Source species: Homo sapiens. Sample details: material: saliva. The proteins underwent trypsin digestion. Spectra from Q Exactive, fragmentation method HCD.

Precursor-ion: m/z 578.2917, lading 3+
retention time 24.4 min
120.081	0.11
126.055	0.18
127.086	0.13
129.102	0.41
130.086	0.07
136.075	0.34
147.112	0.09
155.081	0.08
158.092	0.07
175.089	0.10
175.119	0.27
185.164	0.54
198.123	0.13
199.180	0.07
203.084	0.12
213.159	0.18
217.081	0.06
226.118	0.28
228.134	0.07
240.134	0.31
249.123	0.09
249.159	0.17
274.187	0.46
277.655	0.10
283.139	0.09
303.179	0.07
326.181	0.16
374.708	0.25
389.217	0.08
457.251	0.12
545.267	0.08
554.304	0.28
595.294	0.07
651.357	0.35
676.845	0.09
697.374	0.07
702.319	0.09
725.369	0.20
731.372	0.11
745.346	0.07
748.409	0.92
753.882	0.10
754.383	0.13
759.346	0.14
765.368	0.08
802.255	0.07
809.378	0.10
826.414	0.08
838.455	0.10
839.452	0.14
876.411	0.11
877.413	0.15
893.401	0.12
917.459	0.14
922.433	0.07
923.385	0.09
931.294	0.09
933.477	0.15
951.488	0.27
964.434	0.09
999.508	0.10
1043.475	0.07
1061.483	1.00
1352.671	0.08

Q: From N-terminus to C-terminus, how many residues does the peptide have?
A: The peptide is 16 residues long.

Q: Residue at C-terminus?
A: R = arginine.

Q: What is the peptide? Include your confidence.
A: LVAMEKPASTNSDDVR - almost certain

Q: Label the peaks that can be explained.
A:
mz,ion
175.119,y1 +R
274.187,y2 +V
389.217,y3 +D
893.401,y8
964.434,y9 +A
1061.483,y10 +P
595.294,y11++ +K
213.159,b2 +LV
158.092,y1-NH3
1043.475,y10-H2O
185.164,a2
Apparently also in the isolation window: PQGPPQQGGHPPPPQGR (3+), giving b2 226.118, b3 283.139, y4 457.251, y5 554.304, y6 651.357, y7 748.409, y10 999.508